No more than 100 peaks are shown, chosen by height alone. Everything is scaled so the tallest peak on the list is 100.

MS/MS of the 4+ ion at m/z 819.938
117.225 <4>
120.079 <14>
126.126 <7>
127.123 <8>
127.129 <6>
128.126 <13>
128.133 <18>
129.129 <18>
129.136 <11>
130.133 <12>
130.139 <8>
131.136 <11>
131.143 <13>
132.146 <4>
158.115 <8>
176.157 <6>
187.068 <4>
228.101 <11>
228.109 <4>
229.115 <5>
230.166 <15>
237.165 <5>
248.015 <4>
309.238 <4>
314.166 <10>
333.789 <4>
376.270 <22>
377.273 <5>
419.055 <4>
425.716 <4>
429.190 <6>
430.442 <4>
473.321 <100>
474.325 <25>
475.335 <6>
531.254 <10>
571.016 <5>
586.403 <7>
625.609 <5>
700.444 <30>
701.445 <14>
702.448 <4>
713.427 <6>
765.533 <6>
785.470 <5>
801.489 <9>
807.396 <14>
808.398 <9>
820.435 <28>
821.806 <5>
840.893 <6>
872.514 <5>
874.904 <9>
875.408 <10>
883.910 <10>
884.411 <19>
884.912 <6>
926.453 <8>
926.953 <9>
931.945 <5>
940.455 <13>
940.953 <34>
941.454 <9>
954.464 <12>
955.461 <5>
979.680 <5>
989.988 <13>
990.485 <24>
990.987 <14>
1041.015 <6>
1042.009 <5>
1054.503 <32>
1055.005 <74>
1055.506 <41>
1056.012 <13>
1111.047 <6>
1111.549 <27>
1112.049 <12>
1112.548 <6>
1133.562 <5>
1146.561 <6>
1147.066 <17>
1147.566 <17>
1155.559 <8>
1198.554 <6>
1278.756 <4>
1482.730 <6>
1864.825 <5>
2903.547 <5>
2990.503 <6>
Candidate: (tmt)-EGDLYFPEDREVSLVELALATNIPK(tmt) 0.99
Modifications: a TMT 6/10/11-plex tag on the N-terminus and a TMT 6/10/11-plex tag on K25
Molecular formula: C143[13C]8H240N32[15N]2O46
Share of listed intensity explained: 71%
Bond coverage: 14 of 24
Protein: TAF6-like RNA polymerase II p300/CBP-associated factor-associated factor 65 kDa subunit 6L (Taf6l, Q8R2K4)
Taxon: Mus musculus
Order taken from the database: E1-D3, L4-Y5, P7-S13, L19-A20
Peak labels:
473.32,y2
1055.01,b16^2 isotope
1055.51,b16^2 2nd isotope
1054.50,b16^2
700.44,y4
474.33,y2 isotope
990.49,b15^2 isotope
376.27,y1
884.41,b13^2 isotope
128.13,reporter ion
129.13,reporter ion
1147.57,b18^2 2nd isotope
1147.07,b18^2 isotope
230.17,tag ion
990.99,b15^2 2nd isotope
807.40,b5
701.45,y4 isotope
120.08,immonium F
1056.01,b16^2 3rd isotope
989.99,b15^2
128.13,reporter ion
131.14,reporter ion
940.46,b14^2
130.13,reporter ion
954.46,b6
129.14,reporter ion
131.14,reporter ion
531.25,b3
883.91,b13^2
314.17,ELA internal
875.41,b13-18^2 isotope
808.40,b5 isotope
874.90,b13-18^2
801.49,y5
130.14,reporter ion
127.12,reporter ion
586.40,y3
126.13,reporter ion
1146.56,b18^2
127.13,reporter ion
1111.05,b17^2
884.91,b13^2 2nd isotope
931.95,b14-17^2
237.17,y2^2
377.27,y1 isotope
955.46,b6 isotope
229.12,DL internal
702.45,y4 2nd isotope

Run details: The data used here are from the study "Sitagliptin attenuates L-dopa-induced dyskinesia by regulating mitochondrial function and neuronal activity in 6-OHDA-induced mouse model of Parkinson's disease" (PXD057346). organism=Mus musculus. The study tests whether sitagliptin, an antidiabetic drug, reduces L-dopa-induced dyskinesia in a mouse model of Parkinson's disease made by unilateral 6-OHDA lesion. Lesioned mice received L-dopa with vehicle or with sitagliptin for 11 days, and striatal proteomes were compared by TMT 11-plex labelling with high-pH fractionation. The sample: run type: fraction series; material: striatum; mixed conditions: vehicle + L-dopa and sitagliptin + L-dopa; fraction: fraction 01. enzyme=trypsin. Setup: Orbitrap Exploris 240, HCD.